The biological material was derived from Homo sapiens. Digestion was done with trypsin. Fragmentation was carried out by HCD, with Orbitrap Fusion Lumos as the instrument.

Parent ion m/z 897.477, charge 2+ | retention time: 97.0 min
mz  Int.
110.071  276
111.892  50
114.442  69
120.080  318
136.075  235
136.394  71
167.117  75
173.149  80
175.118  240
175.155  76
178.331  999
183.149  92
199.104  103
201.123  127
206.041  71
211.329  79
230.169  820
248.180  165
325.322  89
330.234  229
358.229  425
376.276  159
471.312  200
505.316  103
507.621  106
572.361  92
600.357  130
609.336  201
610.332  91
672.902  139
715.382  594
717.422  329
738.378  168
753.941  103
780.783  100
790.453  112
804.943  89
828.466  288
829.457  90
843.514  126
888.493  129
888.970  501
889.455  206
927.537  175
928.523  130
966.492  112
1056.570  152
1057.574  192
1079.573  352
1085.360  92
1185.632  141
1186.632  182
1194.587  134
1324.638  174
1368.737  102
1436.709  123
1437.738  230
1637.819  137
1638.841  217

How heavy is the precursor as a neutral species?
Using (m/z − 1.00728) × 2, the mass is 1792.939 Da.

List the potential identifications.
(+229.16)-QLEDLVEELSFSR (firm)

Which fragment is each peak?
230.169	tag ion
715.382	b4
888.970	p-NH3^2
358.229	b1
1079.573	y9
120.080	immonium F
828.466	b5
175.118	y1
330.234	a1
609.336	y5
471.312	b2
1057.574	b7 13C
1186.632	b8 13C
927.537	b6
738.378	y6
1056.570	b7
1185.632	b8
1194.587	y10
600.357	b3
201.123	internal-LS
1436.709	y12
966.492	y8
572.361	a3

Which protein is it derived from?
A-kinase anchor protein 9 (AKAP9, Q99996), residues 529 to 541.

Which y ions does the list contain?
y1, y5, y6, y8, y9, y10 and y12.

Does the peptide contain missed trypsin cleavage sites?
No.